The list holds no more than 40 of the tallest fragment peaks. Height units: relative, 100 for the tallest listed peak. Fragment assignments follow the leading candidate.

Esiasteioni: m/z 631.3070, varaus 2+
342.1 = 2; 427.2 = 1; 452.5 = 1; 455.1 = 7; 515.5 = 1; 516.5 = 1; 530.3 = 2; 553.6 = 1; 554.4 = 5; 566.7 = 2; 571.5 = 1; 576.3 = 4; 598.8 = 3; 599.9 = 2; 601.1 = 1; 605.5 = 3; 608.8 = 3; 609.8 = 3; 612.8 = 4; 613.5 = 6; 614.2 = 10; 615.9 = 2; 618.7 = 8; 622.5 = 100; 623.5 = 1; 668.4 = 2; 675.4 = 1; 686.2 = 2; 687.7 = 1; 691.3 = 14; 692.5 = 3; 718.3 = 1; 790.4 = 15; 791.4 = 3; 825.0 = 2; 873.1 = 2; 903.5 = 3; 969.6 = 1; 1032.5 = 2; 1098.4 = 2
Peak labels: 576.3 -> y4+; 691.3 -> y5+; 790.4 -> y6+; 903.5 -> y7+; 1032.5 -> y8+; 455.1 -> b4-NH3+; 554.4 -> b5-NH3+; 1098.4 -> b9-NH3+; 622.5 -> p-H2O++; 692.5 -> y5+ M+1; 791.4 -> y6+ M+1
Suggested sequence: QTEIVDNWEK (confidence 99%)
Modified residues: none; Chemical formula: C55H84N14O20; Share of listed intensity explained: 69%; Bonds covered: 5 of 9; Measured neutral mass: 1260.599 Da

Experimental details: The sample analysed here came from Magallana gigas. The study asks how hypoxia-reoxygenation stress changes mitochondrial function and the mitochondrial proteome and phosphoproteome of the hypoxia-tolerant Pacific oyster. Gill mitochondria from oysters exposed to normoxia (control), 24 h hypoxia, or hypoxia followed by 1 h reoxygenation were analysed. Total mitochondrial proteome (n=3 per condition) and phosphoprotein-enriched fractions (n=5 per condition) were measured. Sample details: material: gill mitochondria. Proteolysis: trypsin. Fragmented by CID. Fragment tolerance: 0.5 m/z.